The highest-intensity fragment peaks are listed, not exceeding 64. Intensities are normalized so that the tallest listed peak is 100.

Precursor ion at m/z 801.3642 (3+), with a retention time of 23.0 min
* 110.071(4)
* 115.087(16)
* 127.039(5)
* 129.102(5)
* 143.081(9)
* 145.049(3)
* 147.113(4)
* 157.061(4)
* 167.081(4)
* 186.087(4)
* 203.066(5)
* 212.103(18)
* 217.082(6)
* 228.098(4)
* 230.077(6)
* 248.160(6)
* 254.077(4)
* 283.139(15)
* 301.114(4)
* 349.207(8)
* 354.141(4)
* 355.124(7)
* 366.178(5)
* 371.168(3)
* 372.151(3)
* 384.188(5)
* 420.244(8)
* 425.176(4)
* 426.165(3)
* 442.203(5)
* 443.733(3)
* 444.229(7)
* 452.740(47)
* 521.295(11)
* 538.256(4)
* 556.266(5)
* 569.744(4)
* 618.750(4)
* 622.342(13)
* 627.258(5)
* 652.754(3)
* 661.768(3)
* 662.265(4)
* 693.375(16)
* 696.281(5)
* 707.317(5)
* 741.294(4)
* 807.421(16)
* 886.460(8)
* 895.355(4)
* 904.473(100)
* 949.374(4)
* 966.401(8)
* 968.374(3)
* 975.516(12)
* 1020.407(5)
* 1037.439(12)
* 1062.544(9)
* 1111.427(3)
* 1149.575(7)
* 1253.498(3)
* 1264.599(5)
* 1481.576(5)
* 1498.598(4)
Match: AANNAAGHGSN[+0.9840]ATDSSAPNATTATTK (fair) or AAN[+0.9840]NAAGHGSNATDSSAPNATTATTK (speculative) or AANN[+0.9840]AAGHGSNATDSSAPNATTATTK (speculative)
Positional isomers that this scan does not fully resolve.
Species: Drosophila melanogaster
Peak identities, assuming the first: Imm-H 110.071, a2 115.087, y1-H2O 129.102, b2 143.081, y1 147.113, AN internal 186.087, SN[+0.9840] internal 203.066, PN internal 212.103, TD internal 217.082, y2 248.160, APN internal 283.139, y3 349.207, b4-NH3 354.141, b4 371.168, PNAT internal 384.188, y4 420.244, b5-NH3 425.176, b5 442.203, y9-H2O 2+ 443.733, y9-NH3 2+ 444.229, y9 2+ 452.740, y5 521.295, b13 2+ 569.744, b14-NH3 2+ 618.750, y6 622.342, b14 2+ 627.258, b15-H2O 2+ 661.768, b15-NH3 2+ 662.265, y7 693.375, b8 707.317, b17-NH3 2+ 741.294, y8 807.421, y9-H2O 886.460, y9 904.473, b11-NH3 949.374, b11 966.401, y10 975.516, b12-NH3 1020.407, b12 1037.439, y11 1062.544, y12 1149.575, b14 1253.498, y13 1264.599, b17-NH3 1481.576, b17 1498.598

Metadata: This sample is of Drosophila melanogaster origin. Digestion was done with trypsin. Mass spectrometer Q Exactive, fragmentation HCD.